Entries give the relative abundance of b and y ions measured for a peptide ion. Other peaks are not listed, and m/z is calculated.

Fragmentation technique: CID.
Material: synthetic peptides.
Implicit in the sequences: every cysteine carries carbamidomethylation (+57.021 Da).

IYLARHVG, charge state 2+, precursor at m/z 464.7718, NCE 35
175.1077 ... 6 y2+,
277.1547 ... 35 b2+,
312.1666 ... 4 y3+,
326.6981 ... 25 y6++,
377.7216 ... 25 b6++,
390.2387 ... 16 b3+,
408.2298 ... 49 y7++,
427.2558 ... 81 b7++,
539.3049 ... 37 y5+,
617.3770 ... 6 b5+,
652.3889 ... 100 y6+,
754.4359 ... 29 b6+,
815.4523 ... 9 y7+

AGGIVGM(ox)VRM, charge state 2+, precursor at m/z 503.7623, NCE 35
186.0873 ... 4 b3+,
299.1714 ... 28 b4+,
306.1594 ... 10 y2+,
354.6802 ... 3 y6++,
398.2398 ... 40 b5+,
405.2278 ... 10 y3+,
411.2222 ... 6 y7++,
429.2367 ... 40 b9++,
439.7330 ... 10 y8++,
455.2613 ... 5 b6+,
468.2437 ... 6 y9++,
552.2632 ... 7 y4+,
602.2966 ... 5 b7+,
609.2847 ... 91 y5+,
701.3651 ... 9 b8+,
708.3531 ... 100 y6+,
821.4372 ... 2 y7+,
857.4662 ... 5 b9+,
878.4587 ... 2 y8+

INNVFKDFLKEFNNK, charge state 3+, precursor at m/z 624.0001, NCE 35
228.1343 ... 26 b2+,
261.1557 ... 6 y2+,
326.1585 ... 1 y5++,
342.1772 ... 1 b3+,
358.7081 ... 3 b6++,
375.1987 ... 10 y3+,
390.2060 ... 2 y6++,
416.2216 ... 1 b7++,
441.2456 ... 1 b4+,
446.7480 ... 3 y7++,
489.7558 ... 4 b8++,
520.2822 ... 3 y8++,
522.2671 ... 23 y4+,
546.2979 ... 3 b9++,
577.7957 ... 22 y9++,
588.3140 ... 5 b5+,
610.3453 ... 17 b10++,
651.3097 ... 39 y5+,
674.8666 ... 9 b11++,
715.3774 ... 3 y11++,
716.4090 ... 3 b6+,
748.4008 ... 8 b12++,
764.9116 ... 9 y12++,
779.4046 ... 3 y6+,
805.4223 ... 10 b13++,
821.9330 ... 100 y13++,
831.4359 ... 1 b7+,
862.4437 ... 5 b14++,
878.9545 ... 45 y14++,
892.4887 ... 1 y7+,
978.5043 ... 7 b8+

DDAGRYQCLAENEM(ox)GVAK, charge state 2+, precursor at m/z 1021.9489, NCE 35
521.2752 ... 3 y5+,
764.3607 ... 8 y7+,
806.3428 ... 8 b7+,
893.4033 ... 5 y8+,
906.9220 ... 100 y16++,
964.4404 ... 42 y9+,
966.3734 ... 5 b8+,
1079.4575 ... 11 b9+,
1150.4946 ... 11 b10+,
1279.5372 ... 18 b11+,
1393.5801 ... 3 b12+,
1522.6227 ... 8 b13+,
1825.7479 ... 3 b16+

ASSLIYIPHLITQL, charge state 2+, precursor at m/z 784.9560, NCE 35
359.1925 ... 8 b4+,
361.2082 ... 13 y3+,
467.7896 ... 4 y8++,
472.2766 ... 22 b5+,
474.2922 ... 1 y4+,
549.3213 ... 4 y9++,
587.3763 ... 2 y5+,
604.8555 ... 4 b11++,
605.8633 ... 4 y10++,
635.3399 ... 37 b6+,
655.3793 ... 6 b12++,
662.4054 ... 19 y11++,
705.9214 ... 11 y12++,
719.4086 ... 72 b13++,
724.4352 ... 4 y6+,
748.4240 ... 53 b7+,
749.4374 ... 31 y13++,
821.4880 ... 95 y7+,
934.5720 ... 51 y8+,
982.5356 ... 2 b9+,
1097.6354 ... 100 y9+,
1208.7037 ... 40 b11+,
1210.7194 ... 25 y10+,
1309.7515 ... 11 b12+,
1323.8035 ... 4 y11+

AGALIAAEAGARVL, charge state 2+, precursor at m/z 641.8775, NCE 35
231.1703 ... 8 y2+,
313.1870 ... 3 b4+,
387.2714 ... 7 y3+,
426.2711 ... 5 b5+,
458.3085 ... 4 y4+,
497.3082 ... 4 b6+,
515.3300 ... 11 y5+,
526.7960 ... 100 b12++,
568.3453 ... 4 b7+,
576.3302 ... 58 b13++,
586.3671 ... 5 y6+,
606.3589 ... 2 y13++,
697.3879 ... 5 b8+,
715.4097 ... 5 y7+,
768.4250 ... 10 b9+,
786.4468 ... 6 y8+,
825.4465 ... 4 b10+,
857.4839 ... 9 y9+,
896.4836 ... 7 b11+,
970.5680 ... 3 y10+,
1052.5847 ... 40 b12+,
1151.6531 ... 2 b13+

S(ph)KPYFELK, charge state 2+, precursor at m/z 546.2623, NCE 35
260.1969 ... 36 y2+,
278.6120 ... 1 b4++,
296.1006 ... 3 b2+,
389.2395 ... 2 y3+,
398.7156 ... 5 y6++,
462.7631 ... 6 y7++,
473.2095 ... 1 b7++,
699.3712 ... 10 y5+,
796.4240 ... 100 y6+,
832.3277 ... 8 b6+,
945.4117 ... 3 b7+